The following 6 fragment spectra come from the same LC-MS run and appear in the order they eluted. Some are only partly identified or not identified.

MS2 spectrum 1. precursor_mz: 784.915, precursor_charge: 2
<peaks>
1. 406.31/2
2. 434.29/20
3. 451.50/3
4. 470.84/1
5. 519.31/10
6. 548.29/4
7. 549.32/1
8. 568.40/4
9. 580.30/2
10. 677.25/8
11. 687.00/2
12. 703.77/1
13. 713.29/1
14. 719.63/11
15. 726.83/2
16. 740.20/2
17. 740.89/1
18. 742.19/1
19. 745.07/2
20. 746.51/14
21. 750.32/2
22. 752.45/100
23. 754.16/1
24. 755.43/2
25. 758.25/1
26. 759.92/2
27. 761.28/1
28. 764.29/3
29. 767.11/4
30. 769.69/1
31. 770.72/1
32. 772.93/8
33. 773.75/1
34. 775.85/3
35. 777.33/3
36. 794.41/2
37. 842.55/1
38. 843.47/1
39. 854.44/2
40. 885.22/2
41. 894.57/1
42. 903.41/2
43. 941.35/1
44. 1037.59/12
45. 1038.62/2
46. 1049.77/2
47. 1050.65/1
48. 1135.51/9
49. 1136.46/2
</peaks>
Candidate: [TMTpro]-EPPPS[Phospho]PEK[TMTpro] [very likely, 95%]
Modifications: a TMTpro tag on the N-terminus, phosphorylation on S5 and a TMTpro tag on K8; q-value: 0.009
Fragment annotation:
<peaks>
1. 406.31/2 "a1"
2. 434.29/20 "b1"
3. 451.50/3 "y1"
4. 470.84/1 "unassigned"
5. 519.31/10 "y7-H3PO4 2+"
6. 548.29/4 "unassigned"
7. 549.32/1 "unassigned"
8. 568.40/4 "y7 2+"
9. 580.30/2 "unassigned"
10. 677.25/8 "y3"
11. 687.00/2 "unassigned"
12. 703.77/1 "unassigned"
13. 713.29/1 "unassigned"
14. 719.63/11 "unassigned"
15. 726.83/2 "unassigned"
16. 740.20/2 "unassigned"
17. 740.89/1 "unassigned"
18. 742.19/1 "unassigned"
19. 745.07/2 "unassigned"
20. 746.51/14 "y4-H3PO4"
21. 750.32/2 "unassigned"
22. 752.45/100 "unassigned"
23. 754.16/1 "unassigned"
24. 755.43/2 "unassigned"
25. 758.25/1 "unassigned"
26. 759.92/2 "unassigned"
27. 761.28/1 "unassigned"
28. 764.29/3 "unassigned"
29. 767.11/4 "unassigned"
30. 769.69/1 "unassigned"
31. 770.72/1 "unassigned"
32. 772.93/8 "unassigned"
33. 773.75/1 "unassigned"
34. 775.85/3 "parent-H2O 2+"
35. 777.33/3 "unassigned"
36. 794.41/2 "b5-H3PO4"
37. 842.55/1 "unassigned"
38. 843.47/1 "y5-H3PO4"
39. 854.44/2 "unassigned"
40. 885.22/2 "unassigned"
41. 894.57/1 "unassigned"
42. 903.41/2 "unassigned"
43. 941.35/1 "unassigned"
44. 1037.59/12 "y7-H3PO4"
45. 1038.62/2 "unassigned"
46. 1049.77/2 "unassigned"
47. 1050.65/1 "unassigned"
48. 1135.51/9 "y7"
49. 1136.46/2 "y7 isotope"
</peaks>

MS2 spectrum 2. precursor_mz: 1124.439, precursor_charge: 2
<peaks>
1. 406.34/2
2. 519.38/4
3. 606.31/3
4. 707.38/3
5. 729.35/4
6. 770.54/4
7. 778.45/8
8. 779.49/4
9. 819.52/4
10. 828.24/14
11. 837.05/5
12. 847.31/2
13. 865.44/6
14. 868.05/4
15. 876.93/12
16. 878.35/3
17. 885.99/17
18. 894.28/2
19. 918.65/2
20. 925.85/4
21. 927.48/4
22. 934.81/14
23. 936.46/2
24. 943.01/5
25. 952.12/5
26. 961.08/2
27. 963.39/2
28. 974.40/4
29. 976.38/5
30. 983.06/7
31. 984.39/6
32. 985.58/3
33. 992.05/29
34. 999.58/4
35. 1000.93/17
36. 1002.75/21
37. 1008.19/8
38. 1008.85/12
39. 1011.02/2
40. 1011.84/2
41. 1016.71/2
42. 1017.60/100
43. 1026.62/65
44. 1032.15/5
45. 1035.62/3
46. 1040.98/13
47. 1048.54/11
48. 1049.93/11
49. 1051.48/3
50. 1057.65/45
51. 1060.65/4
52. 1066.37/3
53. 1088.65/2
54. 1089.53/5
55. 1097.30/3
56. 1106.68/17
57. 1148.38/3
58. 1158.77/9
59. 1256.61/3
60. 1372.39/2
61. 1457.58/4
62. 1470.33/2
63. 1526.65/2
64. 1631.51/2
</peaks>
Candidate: [TMTpro]-TLSTASHSS[Phospho]SNS[Phospho]EDTEM [likely, 70%]; or [TMTpro]-TLSTASHS[Phospho]SSNS[Phospho]EDTEM [long shot, 10%]; or [TMTpro]-TLSTASHSS[Phospho]S[Phospho]NSEDTEM [long shot, 10%]; or [TMTpro]-TLSTASHSSS[Phospho]NS[Phospho]EDTEM [long shot, 5%]
The site of the modification is ambiguous.
Organism: Mus musculus
Fragment annotation under the best match:
<peaks>
1. 406.34/2 "b1"
2. 519.38/4 "b2"
3. 606.31/3 "b3"
4. 707.38/3 "b4"
5. 729.35/4 "unassigned"
6. 770.54/4 "unassigned"
7. 778.45/8 "b5"
8. 779.49/4 "b5 isotope"
9. 819.52/4 "unassigned"
10. 828.24/14 "b13-H3PO4 2+"
11. 837.05/5 "unassigned"
12. 847.31/2 "unassigned"
13. 865.44/6 "b6"
14. 868.05/4 "unassigned"
15. 876.93/12 "unassigned"
16. 878.35/3 "unassigned"
17. 885.99/17 "b14-H3PO4 2+"
18. 894.28/2 "y8-H3PO4"
19. 918.65/2 "unassigned"
20. 925.85/4 "unassigned"
21. 927.48/4 "unassigned"
22. 934.81/14 "b14 2+"
23. 936.46/2 "b15-H3PO4 2+"
24. 943.01/5 "unassigned"
25. 952.12/5 "unassigned"
26. 961.08/2 "unassigned"
27. 963.39/2 "unassigned"
28. 974.40/4 "unassigned"
29. 976.38/5 "unassigned"
30. 983.06/7 "unassigned"
31. 984.39/6 "unassigned"
32. 985.58/3 "unassigned"
33. 992.05/29 "y8"
34. 999.58/4 "unassigned"
35. 1000.93/17 "b16-H3PO4 2+"
36. 1002.75/21 "unassigned"
37. 1008.19/8 "unassigned"
38. 1008.85/12 "unassigned"
39. 1011.02/2 "unassigned"
40. 1011.84/2 "unassigned"
41. 1016.71/2 "unassigned"
42. 1017.60/100 "unassigned"
43. 1026.62/65 "unassigned"
44. 1032.15/5 "unassigned"
45. 1035.62/3 "unassigned"
46. 1040.98/13 "b16-H2O 2+"
47. 1048.54/11 "unassigned"
48. 1049.93/11 "b16 2+"
49. 1051.48/3 "unassigned"
50. 1057.65/45 "unassigned"
51. 1060.65/4 "unassigned"
52. 1066.37/3 "unassigned"
53. 1088.65/2 "unassigned"
54. 1089.53/5 "b8"
55. 1097.30/3 "unassigned"
56. 1106.68/17 "unassigned"
57. 1148.38/3 "y10-H3PO4"
58. 1158.77/9 "unassigned"
59. 1256.61/3 "b9"
60. 1372.39/2 "y12-H3PO4"
61. 1457.58/4 "b11"
62. 1470.33/2 "y12"
63. 1526.65/2 "b12-H3PO4"
64. 1631.51/2 "y15-H3PO4"
</peaks>

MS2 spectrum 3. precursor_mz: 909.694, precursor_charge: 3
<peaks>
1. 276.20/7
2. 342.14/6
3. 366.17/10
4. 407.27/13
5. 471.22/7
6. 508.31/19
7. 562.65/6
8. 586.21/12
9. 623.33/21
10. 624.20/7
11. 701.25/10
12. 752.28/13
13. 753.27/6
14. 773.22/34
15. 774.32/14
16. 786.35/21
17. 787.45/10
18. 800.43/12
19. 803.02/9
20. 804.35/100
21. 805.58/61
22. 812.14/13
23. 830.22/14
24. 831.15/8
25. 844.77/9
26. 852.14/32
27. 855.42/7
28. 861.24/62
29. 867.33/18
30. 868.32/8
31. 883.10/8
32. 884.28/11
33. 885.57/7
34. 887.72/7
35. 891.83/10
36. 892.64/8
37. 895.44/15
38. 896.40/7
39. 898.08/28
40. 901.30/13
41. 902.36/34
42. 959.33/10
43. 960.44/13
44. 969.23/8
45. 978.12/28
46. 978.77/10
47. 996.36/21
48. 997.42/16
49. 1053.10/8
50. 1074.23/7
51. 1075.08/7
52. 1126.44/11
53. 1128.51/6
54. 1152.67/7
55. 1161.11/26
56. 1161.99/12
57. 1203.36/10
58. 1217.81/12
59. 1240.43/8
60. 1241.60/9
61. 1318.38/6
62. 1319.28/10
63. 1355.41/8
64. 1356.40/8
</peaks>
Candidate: [TMTpro]-SS[Phospho]TLEPEDEDDEEDEDTMTR [toss-up, 50%]; or [TMTpro]-S[Phospho]STLEPEDEDDEEDEDTMTR [long shot, 30%]; or [TMTpro]-SST[Phospho]LEPEDEDDEEDEDTMTR [long shot, 20%]
The site of the modification is ambiguous.
Organism: Mus musculus
Fragment annotation under the best match:
<peaks>
1. 276.20/7 "y2"
2. 342.14/6 "unassigned"
3. 366.17/10 "unassigned"
4. 407.27/13 "y3"
5. 471.22/7 "unassigned"
6. 508.31/19 "y4"
7. 562.65/6 "unassigned"
8. 586.21/12 "unassigned"
9. 623.33/21 "y5"
10. 624.20/7 "y5 isotope"
11. 701.25/10 "unassigned"
12. 752.28/13 "y6"
13. 753.27/6 "y6 isotope"
14. 773.22/34 "b4"
15. 774.32/14 "b4 isotope"
16. 786.35/21 "unassigned"
17. 787.45/10 "unassigned"
18. 800.43/12 "y13 2+"
19. 803.02/9 "unassigned"
20. 804.35/100 "b5-H3PO4"
21. 805.58/61 "unassigned"
22. 812.14/13 "unassigned"
23. 830.22/14 "unassigned"
24. 831.15/8 "unassigned"
25. 844.77/9 "unassigned"
26. 852.14/32 "unassigned"
27. 855.42/7 "unassigned"
28. 861.24/62 "unassigned"
29. 867.33/18 "y7"
30. 868.32/8 "y7 isotope"
31. 883.10/8 "unassigned"
32. 884.28/11 "unassigned"
33. 885.57/7 "unassigned"
34. 887.72/7 "unassigned"
35. 891.83/10 "unassigned"
36. 892.64/8 "unassigned"
37. 895.44/15 "unassigned"
38. 896.40/7 "unassigned"
39. 898.08/28 "unassigned"
40. 901.30/13 "unassigned"
41. 902.36/34 "b5"
42. 959.33/10 "unassigned"
43. 960.44/13 "unassigned"
44. 969.23/8 "unassigned"
45. 978.12/28 "y16 2+"
46. 978.77/10 "unassigned"
47. 996.36/21 "y8"
48. 997.42/16 "y8 isotope"
49. 1053.10/8 "b15 2+"
50. 1074.23/7 "unassigned"
51. 1075.08/7 "unassigned"
52. 1126.44/11 "unassigned"
53. 1128.51/6 "b7"
54. 1152.67/7 "unassigned"
55. 1161.11/26 "b17 2+"
56. 1161.99/12 "unassigned"
57. 1203.36/10 "unassigned"
58. 1217.81/12 "unassigned"
59. 1240.43/8 "y10"
60. 1241.60/9 "unassigned"
61. 1318.38/6 "unassigned"
62. 1319.28/10 "unassigned"
63. 1355.41/8 "y11"
64. 1356.40/8 "y11 isotope"
</peaks>

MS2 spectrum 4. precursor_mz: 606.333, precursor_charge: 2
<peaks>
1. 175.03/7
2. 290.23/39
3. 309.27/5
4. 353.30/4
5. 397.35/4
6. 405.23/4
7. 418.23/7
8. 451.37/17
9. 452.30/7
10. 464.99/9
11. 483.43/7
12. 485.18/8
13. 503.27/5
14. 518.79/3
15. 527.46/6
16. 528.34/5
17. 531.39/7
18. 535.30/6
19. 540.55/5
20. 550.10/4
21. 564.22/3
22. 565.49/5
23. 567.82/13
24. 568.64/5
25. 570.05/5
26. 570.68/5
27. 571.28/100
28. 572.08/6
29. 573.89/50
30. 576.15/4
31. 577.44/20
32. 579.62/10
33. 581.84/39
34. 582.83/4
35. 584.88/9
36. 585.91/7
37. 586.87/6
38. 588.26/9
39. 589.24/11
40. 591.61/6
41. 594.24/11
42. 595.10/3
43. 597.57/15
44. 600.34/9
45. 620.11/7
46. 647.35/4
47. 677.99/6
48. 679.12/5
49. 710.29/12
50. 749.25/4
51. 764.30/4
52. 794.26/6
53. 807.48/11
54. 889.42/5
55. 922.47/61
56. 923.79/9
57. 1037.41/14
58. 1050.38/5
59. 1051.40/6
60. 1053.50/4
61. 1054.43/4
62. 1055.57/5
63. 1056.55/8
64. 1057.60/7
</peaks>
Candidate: [TMTpro]-IIFEDDR [likely, 65%]
Fragment annotation:
<peaks>
1. 175.03/7 "y1"
2. 290.23/39 "y2"
3. 309.27/5 "unassigned"
4. 353.30/4 "unassigned"
5. 397.35/4 "unassigned"
6. 405.23/4 "y3"
7. 418.23/7 "b1"
8. 451.37/17 "unassigned"
9. 452.30/7 "unassigned"
10. 464.99/9 "unassigned"
11. 483.43/7 "unassigned"
12. 485.18/8 "unassigned"
13. 503.27/5 "unassigned"
14. 518.79/3 "unassigned"
15. 527.46/6 "unassigned"
16. 528.34/5 "unassigned"
17. 531.39/7 "b2"
18. 535.30/6 "unassigned"
19. 540.55/5 "unassigned"
20. 550.10/4 "unassigned"
21. 564.22/3 "unassigned"
22. 565.49/5 "unassigned"
23. 567.82/13 "unassigned"
24. 568.64/5 "unassigned"
25. 570.05/5 "unassigned"
26. 570.68/5 "unassigned"
27. 571.28/100 "unassigned"
28. 572.08/6 "unassigned"
29. 573.89/50 "unassigned"
30. 576.15/4 "unassigned"
31. 577.44/20 "unassigned"
32. 579.62/10 "unassigned"
33. 581.84/39 "unassigned"
34. 582.83/4 "unassigned"
35. 584.88/9 "unassigned"
36. 585.91/7 "unassigned"
37. 586.87/6 "unassigned"
38. 588.26/9 "unassigned"
39. 589.24/11 "unassigned"
40. 591.61/6 "unassigned"
41. 594.24/11 "unassigned"
42. 595.10/3 "unassigned"
43. 597.57/15 "parent-H2O 2+"
44. 600.34/9 "unassigned"
45. 620.11/7 "unassigned"
46. 647.35/4 "unassigned"
47. 677.99/6 "unassigned"
48. 679.12/5 "unassigned"
49. 710.29/12 "unassigned"
50. 749.25/4 "unassigned"
51. 764.30/4 "unassigned"
52. 794.26/6 "y6"
53. 807.48/11 "b4"
54. 889.42/5 "unassigned"
55. 922.47/61 "b5"
56. 923.79/9 "unassigned"
57. 1037.41/14 "b6"
58. 1050.38/5 "unassigned"
59. 1051.40/6 "unassigned"
60. 1053.50/4 "unassigned"
61. 1054.43/4 "unassigned"
62. 1055.57/5 "unassigned"
63. 1056.55/8 "unassigned"
64. 1057.60/7 "unassigned"
</peaks>

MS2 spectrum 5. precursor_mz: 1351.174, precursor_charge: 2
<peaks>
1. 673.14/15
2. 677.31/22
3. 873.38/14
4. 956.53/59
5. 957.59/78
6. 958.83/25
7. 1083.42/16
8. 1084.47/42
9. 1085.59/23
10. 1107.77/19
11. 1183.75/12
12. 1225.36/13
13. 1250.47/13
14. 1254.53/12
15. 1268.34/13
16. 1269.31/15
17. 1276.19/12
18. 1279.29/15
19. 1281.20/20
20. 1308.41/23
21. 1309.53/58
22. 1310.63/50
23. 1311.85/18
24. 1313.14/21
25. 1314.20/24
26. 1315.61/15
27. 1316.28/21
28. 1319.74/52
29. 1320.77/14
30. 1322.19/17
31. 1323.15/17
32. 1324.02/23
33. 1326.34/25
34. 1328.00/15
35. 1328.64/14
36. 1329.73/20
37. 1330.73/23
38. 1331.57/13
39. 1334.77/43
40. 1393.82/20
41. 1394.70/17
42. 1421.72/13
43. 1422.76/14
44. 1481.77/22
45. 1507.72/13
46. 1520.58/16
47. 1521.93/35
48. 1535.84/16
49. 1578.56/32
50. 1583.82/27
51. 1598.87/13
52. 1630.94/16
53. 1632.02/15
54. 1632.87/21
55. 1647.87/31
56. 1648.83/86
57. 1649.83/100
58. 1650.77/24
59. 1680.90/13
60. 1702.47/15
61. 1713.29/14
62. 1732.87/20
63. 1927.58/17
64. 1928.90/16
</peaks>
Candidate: [TMTpro]-SPTSPVT[Phospho]PELPQPNAPTEVEAR [likely, 80%]
Fragment annotation:
<peaks>
1. 673.14/15 "unassigned"
2. 677.31/22 "b4"
3. 873.38/14 "b6"
4. 956.53/59 "b7-H3PO4"
5. 957.59/78 "unassigned"
6. 958.83/25 "unassigned"
7. 1083.42/16 "y10"
8. 1084.47/42 "unassigned"
9. 1085.59/23 "unassigned"
10. 1107.77/19 "unassigned"
11. 1183.75/12 "unassigned"
12. 1225.36/13 "unassigned"
13. 1250.47/13 "unassigned"
14. 1254.53/12 "unassigned"
15. 1268.34/13 "unassigned"
16. 1269.31/15 "unassigned"
17. 1276.19/12 "unassigned"
18. 1279.29/15 "unassigned"
19. 1281.20/20 "unassigned"
20. 1308.41/23 "y12"
21. 1309.53/58 "unassigned"
22. 1310.63/50 "unassigned"
23. 1311.85/18 "unassigned"
24. 1313.14/21 "unassigned"
25. 1314.20/24 "unassigned"
26. 1315.61/15 "unassigned"
27. 1316.28/21 "unassigned"
28. 1319.74/52 "unassigned"
29. 1320.77/14 "unassigned"
30. 1322.19/17 "unassigned"
31. 1323.15/17 "unassigned"
32. 1324.02/23 "unassigned"
33. 1326.34/25 "unassigned"
34. 1328.00/15 "unassigned"
35. 1328.64/14 "unassigned"
36. 1329.73/20 "unassigned"
37. 1330.73/23 "unassigned"
38. 1331.57/13 "unassigned"
39. 1334.77/43 "unassigned"
40. 1393.82/20 "b10"
41. 1394.70/17 "b10 isotope"
42. 1421.72/13 "y13"
43. 1422.76/14 "y13 isotope"
44. 1481.77/22 "unassigned"
45. 1507.72/13 "unassigned"
46. 1520.58/16 "unassigned"
47. 1521.93/35 "unassigned"
48. 1535.84/16 "unassigned"
49. 1578.56/32 "unassigned"
50. 1583.82/27 "unassigned"
51. 1598.87/13 "unassigned"
52. 1630.94/16 "unassigned"
53. 1632.02/15 "unassigned"
54. 1632.87/21 "unassigned"
55. 1647.87/31 "y15"
56. 1648.83/86 "unassigned"
57. 1649.83/100 "unassigned"
58. 1650.77/24 "unassigned"
59. 1680.90/13 "unassigned"
60. 1702.47/15 "unassigned"
61. 1713.29/14 "unassigned"
62. 1732.87/20 "unassigned"
63. 1927.58/17 "unassigned"
64. 1928.90/16 "unassigned"
</peaks>

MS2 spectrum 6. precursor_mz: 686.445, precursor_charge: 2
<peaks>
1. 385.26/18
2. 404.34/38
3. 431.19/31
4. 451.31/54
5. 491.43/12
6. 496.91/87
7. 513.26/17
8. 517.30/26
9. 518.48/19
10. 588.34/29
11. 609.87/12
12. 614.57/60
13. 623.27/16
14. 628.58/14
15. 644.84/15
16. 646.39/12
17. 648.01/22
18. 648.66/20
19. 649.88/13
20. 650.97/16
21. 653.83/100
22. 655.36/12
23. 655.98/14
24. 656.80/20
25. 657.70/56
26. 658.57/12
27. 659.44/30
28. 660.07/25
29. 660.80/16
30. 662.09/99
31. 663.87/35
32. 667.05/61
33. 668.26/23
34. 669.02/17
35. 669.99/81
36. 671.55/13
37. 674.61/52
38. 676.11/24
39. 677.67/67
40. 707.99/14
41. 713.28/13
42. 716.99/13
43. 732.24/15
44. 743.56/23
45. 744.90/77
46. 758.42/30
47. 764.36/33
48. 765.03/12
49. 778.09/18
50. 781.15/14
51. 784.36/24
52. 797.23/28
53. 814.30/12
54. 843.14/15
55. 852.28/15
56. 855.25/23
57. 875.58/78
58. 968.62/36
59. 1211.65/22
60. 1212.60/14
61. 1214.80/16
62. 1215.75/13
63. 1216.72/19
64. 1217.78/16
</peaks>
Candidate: [TMTpro]-VLAAVYK[TMTpro] [very likely, 85%]
Modifications: a TMTpro tag on the N-terminus and a TMTpro tag on K7; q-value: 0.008
Fragment annotation:
<peaks>
1. 385.26/18 "unassigned"
2. 404.34/38 "b1"
3. 431.19/31 "unassigned"
4. 451.31/54 "y1"
5. 491.43/12 "unassigned"
6. 496.91/87 "unassigned"
7. 513.26/17 "unassigned"
8. 517.30/26 "b2"
9. 518.48/19 "unassigned"
10. 588.34/29 "b3"
11. 609.87/12 "unassigned"
12. 614.57/60 "y2"
13. 623.27/16 "unassigned"
14. 628.58/14 "unassigned"
15. 644.84/15 "unassigned"
16. 646.39/12 "unassigned"
17. 648.01/22 "unassigned"
18. 648.66/20 "unassigned"
19. 649.88/13 "unassigned"
20. 650.97/16 "unassigned"
21. 653.83/100 "unassigned"
22. 655.36/12 "unassigned"
23. 655.98/14 "unassigned"
24. 656.80/20 "unassigned"
25. 657.70/56 "unassigned"
26. 658.57/12 "unassigned"
27. 659.44/30 "b4"
28. 660.07/25 "unassigned"
29. 660.80/16 "unassigned"
30. 662.09/99 "unassigned"
31. 663.87/35 "unassigned"
32. 667.05/61 "unassigned"
33. 668.26/23 "unassigned"
34. 669.02/17 "unassigned"
35. 669.99/81 "unassigned"
36. 671.55/13 "unassigned"
37. 674.61/52 "unassigned"
38. 676.11/24 "unassigned"
39. 677.67/67 "parent-H2O 2+"
40. 707.99/14 "unassigned"
41. 713.28/13 "y3"
42. 716.99/13 "unassigned"
43. 732.24/15 "unassigned"
44. 743.56/23 "unassigned"
45. 744.90/77 "unassigned"
46. 758.42/30 "b5"
47. 764.36/33 "unassigned"
48. 765.03/12 "unassigned"
49. 778.09/18 "unassigned"
50. 781.15/14 "unassigned"
51. 784.36/24 "y4"
52. 797.23/28 "unassigned"
53. 814.30/12 "unassigned"
54. 843.14/15 "unassigned"
55. 852.28/15 "unassigned"
56. 855.25/23 "unassigned"
57. 875.58/78 "unassigned"
58. 968.62/36 "y6"
59. 1211.65/22 "unassigned"
60. 1212.60/14 "unassigned"
61. 1214.80/16 "unassigned"
62. 1215.75/13 "unassigned"
63. 1216.72/19 "unassigned"
64. 1217.78/16 "unassigned"
</peaks>

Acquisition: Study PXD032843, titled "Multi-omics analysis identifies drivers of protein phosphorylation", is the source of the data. Species of origin: Mus musculus. Recorded for this sample: strain: Collaborative Cross strains (mixed in multiplex); material: kidney; treatment: fasted 6 hours; extract: Fe-NTA phosphopeptide enrichment; multiplexed samples: male and female mice of 58 Collaborative Cross strains plus pooled reference. Proteins were subjected to digestion with trypsin. Precursors were fragmented using CID. The fragment scans are low resolution (about ±0.5 m/z).